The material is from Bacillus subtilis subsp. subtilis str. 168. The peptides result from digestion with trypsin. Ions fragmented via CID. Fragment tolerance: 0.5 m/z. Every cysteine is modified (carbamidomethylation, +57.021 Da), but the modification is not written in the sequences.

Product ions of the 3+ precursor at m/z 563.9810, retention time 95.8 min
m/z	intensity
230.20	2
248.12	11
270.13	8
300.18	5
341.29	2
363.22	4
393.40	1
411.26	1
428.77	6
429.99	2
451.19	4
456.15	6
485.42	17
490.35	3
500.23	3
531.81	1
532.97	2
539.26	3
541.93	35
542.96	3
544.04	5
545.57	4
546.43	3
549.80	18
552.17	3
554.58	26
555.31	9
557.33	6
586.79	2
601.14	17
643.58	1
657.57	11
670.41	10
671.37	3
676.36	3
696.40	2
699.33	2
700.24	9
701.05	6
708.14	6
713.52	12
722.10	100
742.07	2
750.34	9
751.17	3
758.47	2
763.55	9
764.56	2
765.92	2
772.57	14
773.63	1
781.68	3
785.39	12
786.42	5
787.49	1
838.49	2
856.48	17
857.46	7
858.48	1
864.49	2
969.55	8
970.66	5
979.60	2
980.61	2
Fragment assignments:
248.12 y_2
490.35 y_4
601.14 b_10²⁺
657.57 b_11²⁺
676.36 y_6
722.10 b_12²⁺
763.55 b_13-H2O²⁺
772.57 b_13²⁺ or b_6
Proposed sequence: (+43.01)-VRGFRIELGEIETK (80%); something else (20%)
Observed mass: 1688.921 Da